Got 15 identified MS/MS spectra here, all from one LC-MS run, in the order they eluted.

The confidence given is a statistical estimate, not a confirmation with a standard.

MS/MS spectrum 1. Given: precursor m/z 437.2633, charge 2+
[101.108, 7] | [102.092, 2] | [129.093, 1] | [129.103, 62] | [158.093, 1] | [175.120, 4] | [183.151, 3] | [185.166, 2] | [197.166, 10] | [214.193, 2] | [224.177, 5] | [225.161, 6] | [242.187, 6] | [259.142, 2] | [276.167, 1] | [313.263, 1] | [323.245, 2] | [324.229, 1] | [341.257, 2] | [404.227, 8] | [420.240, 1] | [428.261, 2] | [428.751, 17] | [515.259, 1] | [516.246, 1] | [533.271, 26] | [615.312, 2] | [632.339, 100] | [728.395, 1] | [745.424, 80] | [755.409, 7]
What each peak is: 175.120 y1, 276.167 y2, 404.227 y3, 533.271 y4, 632.339 y5, 745.424 y6, 242.187 b2, 341.257 b3, 158.093 y1-NH3, 259.142 y2-NH3, 515.259 y4-H2O, 516.246 y4-NH3, 615.312 y5-NH3, 728.395 y6-NH3, 224.177 b2-H2O, 225.161 b2-NH3, 323.245 b3-H2O, 324.229 b3-NH3, 101.108 a1, 214.193 a2, 313.263 a3, 428.261 precursor-H2O^2, 428.751 precursor-NH3^2
Best match: KLVEQTR
How sure: 0.99
Error: +4.7 ppm | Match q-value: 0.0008 | Source protein: Succinate dehydrogenase / fumarate reductase flavoprotein subunit (SAMN02745219_03089, A0A1M6L904) | Order taken from the database: none

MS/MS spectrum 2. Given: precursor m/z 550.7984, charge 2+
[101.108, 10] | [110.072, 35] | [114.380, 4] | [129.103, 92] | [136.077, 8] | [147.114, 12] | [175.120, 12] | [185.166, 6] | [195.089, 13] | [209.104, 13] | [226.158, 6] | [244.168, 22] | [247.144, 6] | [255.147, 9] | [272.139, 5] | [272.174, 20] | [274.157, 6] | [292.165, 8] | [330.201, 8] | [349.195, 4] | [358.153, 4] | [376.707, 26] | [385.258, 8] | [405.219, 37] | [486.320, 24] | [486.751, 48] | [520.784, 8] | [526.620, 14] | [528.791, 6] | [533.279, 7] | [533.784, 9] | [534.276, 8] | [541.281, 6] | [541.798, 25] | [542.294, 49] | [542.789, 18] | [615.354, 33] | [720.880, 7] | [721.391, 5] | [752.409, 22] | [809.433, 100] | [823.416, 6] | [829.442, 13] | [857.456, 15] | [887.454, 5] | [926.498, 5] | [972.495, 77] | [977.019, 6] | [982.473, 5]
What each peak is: 175.120 y1, 272.174 y2, 385.258 y3, 615.354 y5, 752.409 y6, 376.707 y6^2, 809.433 y7, 405.219 y7^2, 972.495 y8, 486.751 y8^2, 292.165 b2, 255.147 y2-NH3, 274.157 b2-H2O, 101.108 a1, 541.798 precursor-H2O^2, 195.089 int(GH), 358.153 int(YGH), 110.072 imm. H, 136.077 imm. Y
Best match: KYGHETIPR
How sure: 0.99
Error: +4.4 ppm | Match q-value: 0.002 | Source protein: Citramalate synthase (SAMN02745219_01096, A0A1M6E4K7) | Order taken from the database: E5-T6

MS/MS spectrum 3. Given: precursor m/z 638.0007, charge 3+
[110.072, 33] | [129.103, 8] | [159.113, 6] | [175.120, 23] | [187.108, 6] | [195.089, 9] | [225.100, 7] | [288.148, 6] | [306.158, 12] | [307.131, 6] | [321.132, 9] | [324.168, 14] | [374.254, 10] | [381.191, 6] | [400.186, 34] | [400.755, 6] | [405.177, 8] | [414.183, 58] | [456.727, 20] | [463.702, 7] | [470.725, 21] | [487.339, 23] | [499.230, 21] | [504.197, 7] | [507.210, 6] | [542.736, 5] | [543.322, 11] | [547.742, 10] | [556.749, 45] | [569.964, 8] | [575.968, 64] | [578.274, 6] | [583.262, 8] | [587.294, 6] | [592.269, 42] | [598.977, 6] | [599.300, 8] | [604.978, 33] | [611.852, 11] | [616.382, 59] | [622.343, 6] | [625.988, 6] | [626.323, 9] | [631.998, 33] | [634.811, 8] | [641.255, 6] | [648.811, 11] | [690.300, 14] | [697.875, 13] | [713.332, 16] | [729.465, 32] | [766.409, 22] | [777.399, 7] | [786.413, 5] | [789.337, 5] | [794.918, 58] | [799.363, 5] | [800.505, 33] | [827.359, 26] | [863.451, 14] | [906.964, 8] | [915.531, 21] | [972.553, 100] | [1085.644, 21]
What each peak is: 175.120 y1, 374.254 y3, 487.339 y4, 616.382 y5, 729.465 y6, 800.505 y7, 400.755 y7^2, 915.531 y8, 972.553 y9, 1085.644 y10, 543.322 y10^2, 611.852 y11^2, 697.875 y13^2, 766.409 y14^2, 794.918 y15^2, 863.451 y16^2, 575.968 y16^3, 906.964 y17^2, 604.978 y17^3, 187.108 b2, 324.168 b3, 381.191 b4, 690.300 b7, 827.359 b8, 414.183 b8^2, 470.725 b9^2, 556.749 b11^2, 592.269 b12^2, 648.811 b13^2, 713.332 b14^2, 306.158 b3-H2O, 405.177 b8-H2O^2, 547.742 b11-H2O^2, 583.262 b12-H2O^2, 159.113 a2, 799.363 a8, 631.998 precursor-H2O^3, 195.089 int(HG), 225.100 int(SH), 110.072 imm. H
Best match: VSHGHGDHLGDAIEIAKR
How sure: 0.99
Error: +4.8 ppm | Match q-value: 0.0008 | Source protein: UPF0173 metal-dependent hydrolase SAMN02745219_00930 (SAMN02745219_00930, A0A1M6DIU6) | Order taken from the database: G6-D7, A16-K17

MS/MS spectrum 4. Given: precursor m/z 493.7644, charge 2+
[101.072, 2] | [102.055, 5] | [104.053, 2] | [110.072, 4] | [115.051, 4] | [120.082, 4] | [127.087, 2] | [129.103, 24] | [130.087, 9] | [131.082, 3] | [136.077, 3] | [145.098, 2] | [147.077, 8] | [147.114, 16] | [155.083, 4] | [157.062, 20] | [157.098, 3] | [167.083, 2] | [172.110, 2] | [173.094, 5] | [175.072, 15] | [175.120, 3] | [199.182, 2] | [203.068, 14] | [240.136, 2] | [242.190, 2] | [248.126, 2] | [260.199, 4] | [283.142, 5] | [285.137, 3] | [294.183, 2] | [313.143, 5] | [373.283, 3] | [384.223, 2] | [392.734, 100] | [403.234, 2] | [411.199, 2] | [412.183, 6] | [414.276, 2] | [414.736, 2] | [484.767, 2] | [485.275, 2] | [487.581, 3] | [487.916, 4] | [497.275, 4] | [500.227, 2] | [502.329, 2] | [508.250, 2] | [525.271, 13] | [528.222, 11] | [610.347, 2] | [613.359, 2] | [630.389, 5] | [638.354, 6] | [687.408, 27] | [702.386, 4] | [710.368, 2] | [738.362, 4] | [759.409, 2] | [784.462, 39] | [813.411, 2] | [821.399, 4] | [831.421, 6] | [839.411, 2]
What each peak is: 147.114 y1, 260.199 y2, 373.283 y3, 502.329 y4, 630.389 y5, 687.408 y6, 784.462 y7, 392.734 y7^2, 203.068 b2, 129.103 y1-H2O, 130.087 y1-NH3, 242.190 y2-H2O, 613.359 y5-NH3, 384.223 y7-NH3^2, 175.072 a2, 127.087 int(PG-CO), 155.083 int(PG), 283.142 int(PGQ), 412.183 int(PGQE), 525.271 int(PGQEL), 638.354 int(PGQELI), 101.072 imm. Q, 102.055 imm. E
Best match: SDPGQELIK
How sure: 0.99
Error: +6.3 ppm | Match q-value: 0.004 | Order taken from the database: S1-D2

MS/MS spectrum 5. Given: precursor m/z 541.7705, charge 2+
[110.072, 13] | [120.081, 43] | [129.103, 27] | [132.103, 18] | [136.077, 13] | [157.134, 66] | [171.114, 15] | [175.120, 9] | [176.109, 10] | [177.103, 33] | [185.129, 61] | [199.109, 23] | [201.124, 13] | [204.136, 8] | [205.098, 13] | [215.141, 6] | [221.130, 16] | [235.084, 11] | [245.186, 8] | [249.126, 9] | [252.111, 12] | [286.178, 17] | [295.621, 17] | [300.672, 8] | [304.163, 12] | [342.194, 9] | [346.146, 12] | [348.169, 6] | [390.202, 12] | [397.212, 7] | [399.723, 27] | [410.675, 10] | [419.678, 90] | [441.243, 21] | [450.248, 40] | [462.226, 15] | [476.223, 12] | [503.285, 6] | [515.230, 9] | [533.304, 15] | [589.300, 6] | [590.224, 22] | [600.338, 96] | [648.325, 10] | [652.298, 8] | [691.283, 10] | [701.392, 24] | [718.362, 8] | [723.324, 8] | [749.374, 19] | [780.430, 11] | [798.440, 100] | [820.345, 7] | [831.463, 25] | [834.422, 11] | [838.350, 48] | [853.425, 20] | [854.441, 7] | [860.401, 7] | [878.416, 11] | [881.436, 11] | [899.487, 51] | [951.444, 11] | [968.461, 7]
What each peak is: 132.103 y1, 245.186 y2, 834.422 y7, 249.126 b2, 515.230 b4, 652.298 b5, 723.324 b6, 838.350 b7, 419.678 b7^2, 951.444 b8, 476.223 b8^2, 820.345 b7-H2O, 410.675 b7-H2O^2, 221.130 a2, 110.072 imm. H, 120.081 imm. F
Best match: FTHEHADLL
How sure: 0.95
Error: +6.6 ppm | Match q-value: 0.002 | Order taken from the database: F1-T2, H3-E4

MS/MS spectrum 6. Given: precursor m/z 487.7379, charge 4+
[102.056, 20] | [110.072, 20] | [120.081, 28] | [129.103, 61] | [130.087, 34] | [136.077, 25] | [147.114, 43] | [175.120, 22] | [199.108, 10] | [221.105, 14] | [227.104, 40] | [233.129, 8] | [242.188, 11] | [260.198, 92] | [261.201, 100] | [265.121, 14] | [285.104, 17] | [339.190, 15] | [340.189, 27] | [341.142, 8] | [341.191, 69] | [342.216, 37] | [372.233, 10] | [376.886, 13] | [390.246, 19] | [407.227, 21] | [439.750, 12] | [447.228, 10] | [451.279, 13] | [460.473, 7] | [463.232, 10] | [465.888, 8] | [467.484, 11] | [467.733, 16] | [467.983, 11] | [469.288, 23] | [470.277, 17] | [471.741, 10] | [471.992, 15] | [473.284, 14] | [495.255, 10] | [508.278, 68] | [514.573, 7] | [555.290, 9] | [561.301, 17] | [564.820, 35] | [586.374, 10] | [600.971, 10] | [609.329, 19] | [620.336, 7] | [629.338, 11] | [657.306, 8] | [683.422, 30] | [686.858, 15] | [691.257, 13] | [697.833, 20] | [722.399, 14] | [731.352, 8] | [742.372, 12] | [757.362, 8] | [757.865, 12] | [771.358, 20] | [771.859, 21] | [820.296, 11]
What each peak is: 147.114 y1, 407.227 y3, 722.399 y6, 439.750 y7^2, 508.278 y8^2, 339.190 y8^3, 564.820 y9^2, 376.886 y9^3, 629.338 y10^2, 686.858 y11^2, 555.290 y13^3, 600.971 y14^3, 285.104 b2, 691.257 b5, 820.296 b6, 697.833 b11^2, 771.358 b12^2, 514.573 b12^3, 129.103 y1-H2O, 130.087 y1-NH3, 620.336 y10-H2O^2, 742.372 y12-NH3^2, 221.105 b2-CH4SO, 471.741 precursor-CH4SO^4, 102.056 imm. E, 110.072 imm. H, 120.081 imm. F, 136.077 imm. Y, 471.992 precursor-CH4SO^4 M+1, 771.859 b12^2 M+1
Best match: M[Oxidation]HYQDELHRPAFPYK
How sure: 0.98
Error: +6.5 ppm | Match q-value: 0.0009 | Order taken from the database: Y3-Q4, P10-A11, P13-Y14

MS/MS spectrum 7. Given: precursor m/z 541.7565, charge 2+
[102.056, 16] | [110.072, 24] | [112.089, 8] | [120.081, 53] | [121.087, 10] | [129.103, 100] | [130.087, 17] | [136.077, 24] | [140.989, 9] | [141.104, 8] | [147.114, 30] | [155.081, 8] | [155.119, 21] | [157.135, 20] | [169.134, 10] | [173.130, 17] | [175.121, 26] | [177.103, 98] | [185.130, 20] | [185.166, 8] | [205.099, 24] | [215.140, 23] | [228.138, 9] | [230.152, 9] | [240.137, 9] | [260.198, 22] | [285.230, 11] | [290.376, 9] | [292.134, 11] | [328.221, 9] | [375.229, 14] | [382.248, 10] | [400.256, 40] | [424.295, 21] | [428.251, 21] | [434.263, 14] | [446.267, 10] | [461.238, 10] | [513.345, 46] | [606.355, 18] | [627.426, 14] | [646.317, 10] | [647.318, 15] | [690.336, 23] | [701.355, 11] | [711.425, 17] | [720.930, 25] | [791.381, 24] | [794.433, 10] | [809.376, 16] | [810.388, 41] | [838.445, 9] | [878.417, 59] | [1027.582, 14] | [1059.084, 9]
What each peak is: 147.114 y1, 260.198 y2, 375.229 y3, 446.267 y4, 690.336 y6, 791.381 y7, 878.417 y8, 205.099 b2, 292.134 b3, 129.103 y1-H2O, 130.087 y1-NH3, 428.251 y4-H2O, 177.103 a2, 102.056 imm. E, 120.081 imm. F
Best match: GFSTDEADLK
How sure: 0.99
Error: +5.2 ppm | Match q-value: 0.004 | Source protein: Uncharacterized protein (SAMN02745219_01085, A0A1M6E0V1) | Order taken from the database: G1-F2, D5-E6

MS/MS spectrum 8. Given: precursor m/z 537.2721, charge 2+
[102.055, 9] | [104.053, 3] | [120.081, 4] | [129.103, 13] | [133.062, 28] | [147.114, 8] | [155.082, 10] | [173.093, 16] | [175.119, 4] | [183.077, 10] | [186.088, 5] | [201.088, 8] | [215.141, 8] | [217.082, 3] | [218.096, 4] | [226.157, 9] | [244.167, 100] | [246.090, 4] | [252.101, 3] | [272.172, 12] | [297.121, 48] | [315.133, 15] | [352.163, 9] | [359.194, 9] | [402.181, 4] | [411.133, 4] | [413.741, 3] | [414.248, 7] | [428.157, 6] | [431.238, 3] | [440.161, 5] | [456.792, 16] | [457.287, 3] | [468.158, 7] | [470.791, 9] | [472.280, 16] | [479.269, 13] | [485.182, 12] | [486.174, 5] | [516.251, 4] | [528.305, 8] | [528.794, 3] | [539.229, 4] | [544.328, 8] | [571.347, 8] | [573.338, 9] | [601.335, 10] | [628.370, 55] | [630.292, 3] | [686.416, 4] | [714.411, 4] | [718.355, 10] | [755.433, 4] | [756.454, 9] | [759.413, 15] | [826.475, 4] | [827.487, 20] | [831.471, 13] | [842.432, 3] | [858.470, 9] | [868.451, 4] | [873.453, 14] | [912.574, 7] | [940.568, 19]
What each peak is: 147.114 y1, 244.167 y2, 359.194 y3, 472.280 y4, 571.347 y5, 628.370 y6, 759.413 y7, 873.453 y8, 201.088 b2, 315.133 b3, 129.103 y1-H2O, 226.157 y2-H2O, 183.077 b2-H2O, 297.121 b3-H2O, 485.182 b5-H2O, 102.055 a1, 173.093 a2, 186.088 int(AN), 218.096 int(NM-CO), 246.090 int(NM), 402.181 int(NMGV), 104.053 imm. M
Best match: EANMGVLDPK
How sure: 0.99
Error: +6.8 ppm | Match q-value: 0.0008 | Source protein: Carbon monoxide dehydrogenase (SAMN02745219_00981, A0A1M6DNC7) | Order taken from the database: E1-A2

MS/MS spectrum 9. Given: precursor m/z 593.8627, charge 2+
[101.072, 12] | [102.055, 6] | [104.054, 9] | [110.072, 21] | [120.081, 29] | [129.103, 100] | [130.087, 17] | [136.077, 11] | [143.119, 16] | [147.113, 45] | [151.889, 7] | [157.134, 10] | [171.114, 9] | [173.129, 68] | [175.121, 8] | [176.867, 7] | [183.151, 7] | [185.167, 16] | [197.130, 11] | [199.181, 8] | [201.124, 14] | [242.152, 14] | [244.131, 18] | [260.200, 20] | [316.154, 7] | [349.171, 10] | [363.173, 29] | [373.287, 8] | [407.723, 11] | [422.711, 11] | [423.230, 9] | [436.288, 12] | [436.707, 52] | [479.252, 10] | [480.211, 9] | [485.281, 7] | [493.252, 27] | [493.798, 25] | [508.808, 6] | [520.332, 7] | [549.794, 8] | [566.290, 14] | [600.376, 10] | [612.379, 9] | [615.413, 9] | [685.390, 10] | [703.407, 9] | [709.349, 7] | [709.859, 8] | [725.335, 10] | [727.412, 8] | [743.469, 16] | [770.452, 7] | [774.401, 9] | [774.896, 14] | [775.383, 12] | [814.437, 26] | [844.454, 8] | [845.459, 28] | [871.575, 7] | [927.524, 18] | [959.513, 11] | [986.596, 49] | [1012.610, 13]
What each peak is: 147.113 y1, 260.200 y2, 373.287 y3, 615.413 y5, 743.469 y6, 871.575 y7, 436.288 y7^2, 986.596 y8, 493.798 y8^2, 201.124 b2, 316.154 b3, 685.390 b6, 814.437 b7, 407.723 b7^2, 927.524 b8, 129.103 y1-H2O, 130.087 y1-NH3, 485.281 y8-NH3^2, 173.129 a2, 101.072 imm. Q, 102.055 imm. E
Best match: SIDKQLEIIK
How sure: 0.90
Error: +11.8 ppm | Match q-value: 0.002 | Source protein: Tyrosine--tRNA ligase (tyrS, A0A1M6F513) | Order taken from the database: S1-I2

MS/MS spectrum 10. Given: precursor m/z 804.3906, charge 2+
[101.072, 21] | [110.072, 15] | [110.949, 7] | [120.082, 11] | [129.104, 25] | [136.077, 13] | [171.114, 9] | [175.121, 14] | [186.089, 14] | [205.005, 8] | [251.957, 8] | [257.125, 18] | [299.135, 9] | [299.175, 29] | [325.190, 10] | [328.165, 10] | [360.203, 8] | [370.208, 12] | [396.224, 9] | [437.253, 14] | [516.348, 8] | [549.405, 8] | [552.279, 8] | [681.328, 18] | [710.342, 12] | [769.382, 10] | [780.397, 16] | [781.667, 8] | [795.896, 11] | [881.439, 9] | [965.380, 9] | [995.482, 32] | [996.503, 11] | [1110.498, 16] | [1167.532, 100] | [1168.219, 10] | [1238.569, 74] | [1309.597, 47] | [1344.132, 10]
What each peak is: 175.121 y1, 437.253 y3, 552.279 y4, 681.328 y5, 780.397 y6, 881.439 y7, 995.482 y8, 1110.498 y9, 1167.532 y10, 1238.569 y11, 1309.597 y12, 171.114 b2, 299.175 b3, 370.208 b4, 710.342 y13-H2O^2, 186.089 int(GQ), 257.125 int(GQA), 328.165 int(GQAA), 101.072 imm. Q, 136.077 imm. Y
Best match: IGQAAGDNTVEDYVR
How sure: 0.99
Error: +4.9 ppm | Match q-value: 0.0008 | Order taken from the database: I1-G2, Y13-V14

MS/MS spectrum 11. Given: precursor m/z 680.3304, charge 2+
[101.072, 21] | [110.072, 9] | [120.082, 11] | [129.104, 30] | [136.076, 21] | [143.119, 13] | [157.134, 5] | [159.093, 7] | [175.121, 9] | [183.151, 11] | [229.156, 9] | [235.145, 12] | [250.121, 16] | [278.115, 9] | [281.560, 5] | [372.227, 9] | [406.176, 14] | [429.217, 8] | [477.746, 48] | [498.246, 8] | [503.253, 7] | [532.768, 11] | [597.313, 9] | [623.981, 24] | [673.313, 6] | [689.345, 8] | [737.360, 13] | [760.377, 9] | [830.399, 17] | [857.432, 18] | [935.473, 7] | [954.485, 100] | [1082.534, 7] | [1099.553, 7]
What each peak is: 175.121 y1, 503.253 y5, 689.345 y6, 760.377 y7, 857.432 y8, 429.217 y8^2, 954.485 y9, 477.746 y9^2, 1082.534 y10, 278.115 b2, 406.176 b3, 532.768 y10-H2O^2, 250.121 a2, 101.072 imm. Q, 136.076 imm. Y, 159.093 imm. W
Best match: NYQPPAWGEAAR
How sure: 0.99
Error: +7.0 ppm | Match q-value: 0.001 | Source protein: Selenocysteine-specific elongation factor (SAMN02745219_02517, A0A1M6J5V9) | Order taken from the database: N1-Y2, G8-A11

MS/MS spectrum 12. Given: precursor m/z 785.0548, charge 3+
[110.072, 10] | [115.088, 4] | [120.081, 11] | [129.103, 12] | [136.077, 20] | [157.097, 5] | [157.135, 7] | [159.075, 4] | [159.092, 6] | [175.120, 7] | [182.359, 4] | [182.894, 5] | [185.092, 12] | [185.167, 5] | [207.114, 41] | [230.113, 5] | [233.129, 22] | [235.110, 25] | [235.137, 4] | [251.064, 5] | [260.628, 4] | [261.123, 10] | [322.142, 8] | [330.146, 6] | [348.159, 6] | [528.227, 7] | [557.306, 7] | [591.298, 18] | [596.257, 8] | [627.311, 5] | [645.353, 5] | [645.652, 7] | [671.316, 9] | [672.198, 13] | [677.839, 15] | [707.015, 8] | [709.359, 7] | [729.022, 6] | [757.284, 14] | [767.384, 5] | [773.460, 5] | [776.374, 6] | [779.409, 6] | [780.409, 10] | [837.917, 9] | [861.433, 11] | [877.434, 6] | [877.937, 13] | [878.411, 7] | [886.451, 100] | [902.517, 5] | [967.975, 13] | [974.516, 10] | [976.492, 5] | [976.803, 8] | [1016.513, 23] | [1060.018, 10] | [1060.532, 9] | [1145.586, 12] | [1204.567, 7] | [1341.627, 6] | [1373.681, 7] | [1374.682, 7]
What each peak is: 175.120 y1, 773.460 y7, 902.517 y8, 1145.586 y10, 1373.681 y12, 780.409 y14^2, 837.917 y15^2, 886.451 y16^2, 967.975 y17^2, 1016.513 y18^2, 1060.018 y19^2, 707.015 y19^3, 235.110 b2, 322.142 b3, 877.434 y16-H2O^2, 877.937 y16-NH3^2, 207.114 a2, 157.097 int(SP-CO), 185.092 int(SP), 233.129 int(PY-CO), 261.123 int(PY), 330.146 int(SPY-H2O), 348.159 int(SPY), 120.081 imm. F, 136.077 imm. Y, 1374.682 y12 M+1
Best match: SFSPYPDSVEVNEEKNLATAR
How sure: 0.99
Error: +8.2 ppm | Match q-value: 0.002 | Source protein: Glycogen debranching enzyme (Alpha-1,6-glucosidase) (SAMN02745219_02885, A0A1M6KH31) | Order taken from the database: S1-F2, S8-V9, E10-V11, N12-E13, K15-A20

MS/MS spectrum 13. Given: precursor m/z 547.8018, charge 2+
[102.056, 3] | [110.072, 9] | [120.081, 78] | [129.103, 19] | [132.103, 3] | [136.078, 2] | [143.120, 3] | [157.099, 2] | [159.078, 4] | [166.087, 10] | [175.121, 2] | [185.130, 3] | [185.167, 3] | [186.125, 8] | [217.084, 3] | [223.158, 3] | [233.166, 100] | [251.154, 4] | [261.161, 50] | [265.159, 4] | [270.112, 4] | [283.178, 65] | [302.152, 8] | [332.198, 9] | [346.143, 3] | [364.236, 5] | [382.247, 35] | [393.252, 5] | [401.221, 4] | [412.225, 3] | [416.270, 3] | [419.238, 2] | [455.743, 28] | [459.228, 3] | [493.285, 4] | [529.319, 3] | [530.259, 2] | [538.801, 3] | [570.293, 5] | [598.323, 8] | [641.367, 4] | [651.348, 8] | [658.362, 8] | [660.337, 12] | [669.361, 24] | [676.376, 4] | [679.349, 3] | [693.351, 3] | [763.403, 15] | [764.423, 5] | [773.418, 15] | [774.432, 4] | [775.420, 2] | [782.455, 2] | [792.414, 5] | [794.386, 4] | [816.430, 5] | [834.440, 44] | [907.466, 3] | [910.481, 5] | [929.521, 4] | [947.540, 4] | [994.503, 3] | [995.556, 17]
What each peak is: 166.087 y1, 265.159 y2, 393.252 y3, 676.376 y6, 763.403 y7, 834.440 y8, 261.161 b2, 332.198 b3, 929.521 b9, 658.362 y6-H2O, 816.430 y8-H2O, 401.221 b4-H2O, 530.259 b5-H2O, 233.166 a2, 538.801 precursor-H2O^2, 159.078 int(AS), 185.130 int(LA), 186.125 int(GK), 217.084 int(SE), 283.178 int(PGK), 382.247 int(PGKV), 412.225 int(EPGK), 102.056 imm. E, 120.081 imm. F
Best match: FLASEPGKVF
How sure: 0.99
Error: +7.5 ppm | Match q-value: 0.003 | Order taken from the database: F1-L2, E5-G7

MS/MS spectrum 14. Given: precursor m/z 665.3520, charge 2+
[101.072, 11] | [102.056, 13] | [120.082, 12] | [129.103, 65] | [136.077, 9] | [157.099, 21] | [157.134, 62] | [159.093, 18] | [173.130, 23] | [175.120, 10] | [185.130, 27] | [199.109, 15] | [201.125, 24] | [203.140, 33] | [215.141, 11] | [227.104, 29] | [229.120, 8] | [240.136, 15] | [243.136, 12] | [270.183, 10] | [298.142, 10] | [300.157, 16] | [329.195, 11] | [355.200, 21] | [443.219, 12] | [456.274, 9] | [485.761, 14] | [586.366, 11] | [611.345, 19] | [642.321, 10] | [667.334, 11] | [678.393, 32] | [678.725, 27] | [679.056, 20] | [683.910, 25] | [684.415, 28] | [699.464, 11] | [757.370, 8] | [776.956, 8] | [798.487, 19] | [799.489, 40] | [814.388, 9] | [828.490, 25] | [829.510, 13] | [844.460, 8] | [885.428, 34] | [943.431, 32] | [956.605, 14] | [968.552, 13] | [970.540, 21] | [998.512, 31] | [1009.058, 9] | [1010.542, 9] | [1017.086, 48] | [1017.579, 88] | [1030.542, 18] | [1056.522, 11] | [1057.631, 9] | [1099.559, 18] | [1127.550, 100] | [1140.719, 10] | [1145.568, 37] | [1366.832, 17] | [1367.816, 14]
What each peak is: 203.140 y2, 844.460 y7, 1030.542 y8, 1145.568 y9, 185.130 b2, 300.157 b3, 757.370 b6, 885.428 b7, 443.219 b7^2, 998.512 b8, 1127.550 b9, 157.134 a2, 1099.559 a9, 101.072 imm. Q, 102.056 imm. E, 159.093 imm. W
Best match: ALDWDRQIELA
How sure: 0.90
Error: +12.8 ppm | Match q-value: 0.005 | Order taken from the database: A1-L2, D5-R6, L10-A11

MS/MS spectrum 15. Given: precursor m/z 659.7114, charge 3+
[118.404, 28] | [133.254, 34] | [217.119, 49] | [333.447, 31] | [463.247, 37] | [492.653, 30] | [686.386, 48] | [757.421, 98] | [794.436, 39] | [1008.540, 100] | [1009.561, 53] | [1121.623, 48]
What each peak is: 217.119 y2, 686.386 y6, 757.421 y7, 794.436 b8, 1008.540 b10, 1121.623 b11
Best match: VPTPNVSVVDLVAELARPT
How sure: 0.90
Error: +9.2 ppm | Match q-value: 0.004 | Order taken from the database: V1-V8, V9-D10, E14-R17, P18-T19

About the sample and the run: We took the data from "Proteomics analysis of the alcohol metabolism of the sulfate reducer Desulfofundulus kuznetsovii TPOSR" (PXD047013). The sample was taken from Desulfofundulus sp. TPOSR. Conditions of this sample: strain: TPOSR (DSM 110707); genome: GCF_011393055.1; material: cells; treatment: methanol (20 mM) as electron donor; time: mid-exponential phase. The protease used was trypsin. The mass spectrometer used was Orbitrap Exploris 480, with HCD as the fragmentation method.